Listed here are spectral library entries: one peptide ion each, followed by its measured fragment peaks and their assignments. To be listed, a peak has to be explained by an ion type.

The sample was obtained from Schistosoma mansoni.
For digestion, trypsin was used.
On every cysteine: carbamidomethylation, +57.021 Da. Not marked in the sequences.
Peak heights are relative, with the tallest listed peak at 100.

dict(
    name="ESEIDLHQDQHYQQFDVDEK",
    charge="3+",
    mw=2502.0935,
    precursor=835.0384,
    mz_array=[189.087,199.071,215.102,217.082,251.151,258.145,266.125,276.155,292.130,328.114,346.125,366.179,381.152,391.182,441.198,490.251,494.237,509.213,556.224,574.235,605.280,752.347,806.367,824.380,863.385,880.407,990.453,991.435,1008.460,1049.452,1067.466,1171.526,1177.514,1178.522,1195.523],
    intensity_array=[15,37,6,24,11,100,14,82,9,51,32,13,23,38,12,48,5,8,21,10,25,37,8,9,23,20,6,36,29,29,41,51,11,27,22],
    ion=["a_2","b_2-H2O","int. DV","b_2","int. LH","y_2-H2O","int. HQ","y_2","int. YQ","b_3-H2O","b_3","int. DLH","int. HQD","y_3","b_4-H2O","y_4","int. DLHQ","int. HQDQ","b_5-H2O","b_5","y_5","y_6","b_7-H2O","b_7","y_7-NH3","y_7","y_8-H2O","y_8-NH3","y_8","b_9-H2O","b_9","y_9","b_10-H2O","y_19-H2O^2+","b_10"]
)
Estimated confidence: 0.99

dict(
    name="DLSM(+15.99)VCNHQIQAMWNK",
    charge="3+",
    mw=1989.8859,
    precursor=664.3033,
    mz_array=[147.113,159.092,201.123,229.118,235.075,242.150,244.129,261.156,298.139,301.129,316.130,316.151,334.143,430.210,447.235,578.274,649.310,760.345,777.369,890.451,1018.509,1155.560],
    intensity_array=[10,26,100,24,9,5,5,20,5,2,3,4,2,3,13,5,12,4,6,11,2,2],
    ion=["y_1","W immonium","a_2","b_2","int. SM(+15.99)","int. QI","y_2-NH3","y_2","b_3-H2O","int. WN","int. SM(+15.99)V-H2O","b_3","int. SM(+15.99)V","y_3-NH3","y_3","y_4","y_5","y_6-NH3","y_6","y_7","y_8","y_9"]
)
Estimated confidence: 0.99

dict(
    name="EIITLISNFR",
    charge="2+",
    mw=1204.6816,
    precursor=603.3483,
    mz_array=[84.045,86.097,87.056,102.055,120.081,158.093,175.119,199.181,201.123,202.083,215.139,225.124,227.175,243.134,305.162,322.188,328.224,338.207,356.218,419.204,436.231,439.257,506.240,523.262,636.348,732.401,749.430,832.466,850.477,963.564],
    intensity_array=[10,100,2,7,17,3,9,5,2,1,57,4,2,23,5,2,3,4,2,2,4,11,2,35,49,2,44,4,75,43],
    ion=["E-H2O immonium","L/I immonium","N immonium","a_1","F immonium","y_1-NH3","y_1","int. II-CO","int. IS","int. SN","a_2","b_2-H2O","int. II","b_2","y_2-NH3","y_2","a_3","b_3-H2O","b_3","y_3-NH3","y_3","b_4-H2O","y_4-NH3","y_4","y_5","y_6-NH3","y_6","y_7-H2O","y_7","y_8"]
)
Estimated confidence: 0.99